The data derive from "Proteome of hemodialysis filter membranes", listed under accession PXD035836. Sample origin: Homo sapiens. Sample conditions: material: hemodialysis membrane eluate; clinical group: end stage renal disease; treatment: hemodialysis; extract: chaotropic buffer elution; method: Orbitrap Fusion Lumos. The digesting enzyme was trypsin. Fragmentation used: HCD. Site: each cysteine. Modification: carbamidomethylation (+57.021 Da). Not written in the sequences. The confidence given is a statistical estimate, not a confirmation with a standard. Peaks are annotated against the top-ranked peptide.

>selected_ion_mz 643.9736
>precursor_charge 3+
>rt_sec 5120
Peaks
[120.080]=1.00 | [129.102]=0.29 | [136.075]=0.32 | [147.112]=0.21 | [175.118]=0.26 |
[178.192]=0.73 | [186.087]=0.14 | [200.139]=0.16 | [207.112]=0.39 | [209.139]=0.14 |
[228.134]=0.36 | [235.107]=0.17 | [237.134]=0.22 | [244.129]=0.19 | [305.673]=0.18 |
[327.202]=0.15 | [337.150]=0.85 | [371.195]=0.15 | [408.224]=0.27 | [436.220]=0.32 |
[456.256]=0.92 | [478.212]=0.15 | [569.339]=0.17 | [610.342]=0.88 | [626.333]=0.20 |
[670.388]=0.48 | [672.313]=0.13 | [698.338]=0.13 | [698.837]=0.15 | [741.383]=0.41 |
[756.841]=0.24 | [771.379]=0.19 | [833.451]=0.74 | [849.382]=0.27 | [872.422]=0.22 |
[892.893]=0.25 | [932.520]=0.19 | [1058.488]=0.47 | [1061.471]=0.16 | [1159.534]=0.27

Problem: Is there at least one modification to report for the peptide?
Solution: None to report.

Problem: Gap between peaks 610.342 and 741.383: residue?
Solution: The gap equals 131.041 and corresponds to methionine (M), which has a residue mass of 131.040.

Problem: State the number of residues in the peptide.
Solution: Its length is 18 residues.

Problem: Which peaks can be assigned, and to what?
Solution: 136.075 is imm(Y); 175.118 is y1; 244.129 is b3; 305.673 is y6^2; 371.195 is y7^2; 610.342 is y6; 672.313 is b6; 698.338 is y13^2; 698.837 is y13^2 M+1; 741.383 is y7; 771.379 is b7; 872.422 is b8; 1058.488 is b10; 1159.534 is y11

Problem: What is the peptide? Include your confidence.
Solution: SGVYQHVTGEMMGGHAIR (99%)

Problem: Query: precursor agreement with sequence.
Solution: That is an error of +0.2 ppm, since the calculated m/z is 643.9735.

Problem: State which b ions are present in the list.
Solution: b3, b6, b7, b8 and b10.

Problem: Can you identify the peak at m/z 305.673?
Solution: m/z: 305.673 | Ion: y6^2 | Description: the last 6 residues (GGHAIR), charge 2+